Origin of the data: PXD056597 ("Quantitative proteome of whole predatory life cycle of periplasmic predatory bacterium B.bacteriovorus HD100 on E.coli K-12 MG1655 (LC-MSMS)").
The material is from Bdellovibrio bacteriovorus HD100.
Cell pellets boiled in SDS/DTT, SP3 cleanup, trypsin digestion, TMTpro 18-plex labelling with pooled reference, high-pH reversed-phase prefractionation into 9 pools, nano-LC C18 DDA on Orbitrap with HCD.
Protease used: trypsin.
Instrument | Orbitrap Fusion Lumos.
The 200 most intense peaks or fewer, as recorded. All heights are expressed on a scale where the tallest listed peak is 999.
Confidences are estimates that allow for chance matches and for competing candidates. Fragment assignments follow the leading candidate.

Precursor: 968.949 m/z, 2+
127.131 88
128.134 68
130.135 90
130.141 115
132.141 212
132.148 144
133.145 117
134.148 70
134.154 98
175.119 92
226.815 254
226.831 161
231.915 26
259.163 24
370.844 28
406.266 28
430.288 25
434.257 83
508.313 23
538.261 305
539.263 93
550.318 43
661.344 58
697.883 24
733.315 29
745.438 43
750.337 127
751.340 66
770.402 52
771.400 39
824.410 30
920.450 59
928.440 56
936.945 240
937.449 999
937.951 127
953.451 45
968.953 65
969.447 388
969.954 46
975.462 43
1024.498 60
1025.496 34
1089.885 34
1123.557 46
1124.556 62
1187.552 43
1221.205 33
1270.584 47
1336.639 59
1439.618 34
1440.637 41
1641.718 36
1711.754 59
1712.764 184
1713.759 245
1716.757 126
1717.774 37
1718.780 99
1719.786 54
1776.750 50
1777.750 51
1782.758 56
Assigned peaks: 175.12 is y1, 538.26 is y4, 750.34 is y6, 920.45 is y8, 434.26 is b1, 1187.55 is b8, 733.32 is y6-NH3, 661.34 is b4-CH4SO, 824.41 is b5-CH4SO, 953.45 is b6-CH4SO, 1123.56 is b8-CH4SO, 406.27 is a1, 550.32 is a3, 936.95 is precursor-CH4SO^2, 968.95 is precursor^2, 127.13 is reporter, 128.13 is reporter, 130.14 is reporter, 130.14 is reporter, 132.14 is reporter, 132.15 is reporter, 133.15 is reporter, 134.15 is reporter, 134.15 is reporter, 539.26 is y4 isotope, 751.34 is y6 isotope, 1124.56 is b8-CH4SO isotope
Possible identities:
* (+304.21)-EGSM(+15.99)YEAVPDFSER | fairly confident, 90%
Mods: a TMTpro tag on the N-terminus and oxidation on M4; Formula: C77[13C]7H126N18[15N]2O30S; Monoisotopic mass: 1935.8845 Da; Matched intensity: 40%; Bond coverage: 5 of 13; Organism: Bdellovibrio bacteriovorus; Residues whose order the peaks leave open: G2-E6, A7-V8, P9-D10, F11-E13